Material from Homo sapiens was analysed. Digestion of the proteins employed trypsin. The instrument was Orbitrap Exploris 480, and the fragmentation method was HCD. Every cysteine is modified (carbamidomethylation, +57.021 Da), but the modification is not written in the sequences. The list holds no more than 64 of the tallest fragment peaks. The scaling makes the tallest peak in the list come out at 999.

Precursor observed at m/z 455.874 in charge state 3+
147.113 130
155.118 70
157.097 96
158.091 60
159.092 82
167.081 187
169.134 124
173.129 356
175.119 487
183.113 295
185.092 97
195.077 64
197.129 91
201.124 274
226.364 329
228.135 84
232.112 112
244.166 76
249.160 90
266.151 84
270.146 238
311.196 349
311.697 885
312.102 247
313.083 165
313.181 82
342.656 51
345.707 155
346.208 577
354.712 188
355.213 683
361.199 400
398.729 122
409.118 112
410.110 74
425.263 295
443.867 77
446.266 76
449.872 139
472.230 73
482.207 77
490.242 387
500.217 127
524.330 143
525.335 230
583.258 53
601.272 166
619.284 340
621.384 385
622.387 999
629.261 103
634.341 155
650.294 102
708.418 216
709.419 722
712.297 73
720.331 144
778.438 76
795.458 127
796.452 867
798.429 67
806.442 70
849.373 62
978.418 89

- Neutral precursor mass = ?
  1364.600 Da, where the mass equals 3 times (m/z − 1.00728).

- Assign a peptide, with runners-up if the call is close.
  - QMKEETEEWR: 0.99

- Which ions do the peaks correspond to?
  m/z 175.119: y1
m/z 361.199: y2
m/z 490.242: y3
m/z 619.284: y4
m/z 720.331: y5
m/z 849.373: y6
m/z 978.418: y7
m/z 158.091: y1-NH3
m/z 472.230: y3-H2O
m/z 601.272: y4-H2O
m/z 500.217: b4-NH3
m/z 629.261: b5-NH3
m/z 232.112: a2
m/z 449.872: p-H2O^3
m/z 159.092: imm(W)